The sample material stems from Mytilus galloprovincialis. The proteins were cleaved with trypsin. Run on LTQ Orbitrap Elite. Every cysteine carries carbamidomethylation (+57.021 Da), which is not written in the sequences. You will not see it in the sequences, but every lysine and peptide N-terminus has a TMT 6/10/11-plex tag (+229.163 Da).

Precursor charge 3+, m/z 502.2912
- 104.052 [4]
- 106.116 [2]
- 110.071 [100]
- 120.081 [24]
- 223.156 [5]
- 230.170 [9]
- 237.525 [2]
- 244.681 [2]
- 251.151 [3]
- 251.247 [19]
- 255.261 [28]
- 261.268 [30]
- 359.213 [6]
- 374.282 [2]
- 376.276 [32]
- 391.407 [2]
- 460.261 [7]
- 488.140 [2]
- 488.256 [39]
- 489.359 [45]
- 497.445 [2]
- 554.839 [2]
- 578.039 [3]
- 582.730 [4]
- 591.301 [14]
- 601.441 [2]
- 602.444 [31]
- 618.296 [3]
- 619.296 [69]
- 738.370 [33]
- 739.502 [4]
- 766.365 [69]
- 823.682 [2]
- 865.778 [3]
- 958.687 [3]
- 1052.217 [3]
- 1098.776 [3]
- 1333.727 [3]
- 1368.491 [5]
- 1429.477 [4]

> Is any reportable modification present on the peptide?
No, none.

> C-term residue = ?
Lysine, symbol K.

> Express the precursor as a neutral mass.
1503.852 Da, from (m/z − 1.00728) × 3.

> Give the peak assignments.
imm(M) = 104.052, imm(H) = 110.071, imm(F) = 120.081, int. HL-CO = 223.156, tag ion = 230.170, int. HL = 251.151, b_1 = 359.213, y_1 = 376.276, a_2 = 460.261, b_2 = 488.256, y_2 = 489.359, a_3 = 591.301, y_3 = 602.444, b_3 = 619.296, a_4 = 738.370, y_4 = 739.502, b_4 = 766.365

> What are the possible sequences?
#1 EEMFHLLK	confident, 99%

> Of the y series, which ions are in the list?
y1, y2, y3 and y4.

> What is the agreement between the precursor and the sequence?
The error is -0.5 ppm, given a calculated m/z of 502.2914.